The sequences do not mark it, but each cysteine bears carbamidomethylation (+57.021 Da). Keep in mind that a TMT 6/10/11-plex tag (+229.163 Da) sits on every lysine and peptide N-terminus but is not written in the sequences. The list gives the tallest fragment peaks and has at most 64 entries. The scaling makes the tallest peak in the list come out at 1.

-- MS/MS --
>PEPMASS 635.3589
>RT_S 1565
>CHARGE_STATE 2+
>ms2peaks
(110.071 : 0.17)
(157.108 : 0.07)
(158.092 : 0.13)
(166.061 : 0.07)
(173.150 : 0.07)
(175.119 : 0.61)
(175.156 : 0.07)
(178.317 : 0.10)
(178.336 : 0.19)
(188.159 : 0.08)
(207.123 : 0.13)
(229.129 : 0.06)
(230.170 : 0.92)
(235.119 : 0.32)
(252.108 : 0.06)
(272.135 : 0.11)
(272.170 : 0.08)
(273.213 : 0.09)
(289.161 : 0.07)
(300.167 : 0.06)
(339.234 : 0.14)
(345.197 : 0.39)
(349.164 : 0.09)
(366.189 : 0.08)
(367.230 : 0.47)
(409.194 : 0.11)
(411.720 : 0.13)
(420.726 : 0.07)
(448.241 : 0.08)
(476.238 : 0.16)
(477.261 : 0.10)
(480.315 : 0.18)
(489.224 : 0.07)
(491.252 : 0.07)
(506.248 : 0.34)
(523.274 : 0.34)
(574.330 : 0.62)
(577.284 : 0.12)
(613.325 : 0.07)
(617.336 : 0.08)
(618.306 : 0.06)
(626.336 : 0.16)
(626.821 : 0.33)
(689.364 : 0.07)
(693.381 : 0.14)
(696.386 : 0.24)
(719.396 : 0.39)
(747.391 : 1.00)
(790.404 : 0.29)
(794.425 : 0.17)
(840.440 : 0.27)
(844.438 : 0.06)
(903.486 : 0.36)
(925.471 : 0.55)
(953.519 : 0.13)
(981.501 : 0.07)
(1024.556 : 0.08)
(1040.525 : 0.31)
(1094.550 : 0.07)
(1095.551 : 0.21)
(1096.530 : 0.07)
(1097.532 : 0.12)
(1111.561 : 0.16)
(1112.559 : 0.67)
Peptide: HITDSGLAAR
Chance of being right: 99%
Could also be: none
Mods: only the fixed ones | Molecular formula: C51[13C]4H93N16[15N]O17 | Error: -0.6 ppm | Measured neutral mass: 1268.703 Da | Residues whose order the peaks leave open: S5-G6
Fragment annotation: 175.119 y1, 574.330 y6, 689.364 y7, 790.404 y8, 903.486 y9, 367.230 b1, 480.315 b2, 696.386 b4, 840.440 b6, 420.726 b6^2, 953.519 b7, 477.261 b7^2, 1024.556 b8, 157.108 y1-H2O, 158.092 y1-NH3, 229.129 y2-NH3, 300.167 y3-NH3, 411.720 b6-H2O^2, 339.234 a1, 110.071 imm H, 230.170 whole tag
Further peaks fit a co-eluting peptide: DMTGLPHNR, charge 2, m/z 635.33; its peaks: 289.161 y2, 476.238 b2, 523.274 y4, 577.284 b3, 693.381 y6, 747.391 b5, 794.425 y7, 844.438 b6, 925.471 y8, 981.501 b7, 1095.551 b8

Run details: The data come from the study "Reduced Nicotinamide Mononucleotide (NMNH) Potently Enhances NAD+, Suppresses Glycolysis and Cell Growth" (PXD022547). This one is from Homo sapiens. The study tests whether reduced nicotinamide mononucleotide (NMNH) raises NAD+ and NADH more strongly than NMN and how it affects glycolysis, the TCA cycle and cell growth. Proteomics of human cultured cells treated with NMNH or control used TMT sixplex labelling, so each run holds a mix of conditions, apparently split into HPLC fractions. Proteins extracted in 8 M urea, reduced, alkylated, trypsin digested 14 h, TMT sixplex labelled, pooled, desalted, HPLC fractionated; nano-LC-MS/MS on Orbitrap Fusion Lumos in data-dependent acquisition. Experimental condition: material: cultured cells. Proteins were subjected to digestion with trypsin. Mass spectrometer Orbitrap Fusion Lumos, fragmentation HCD.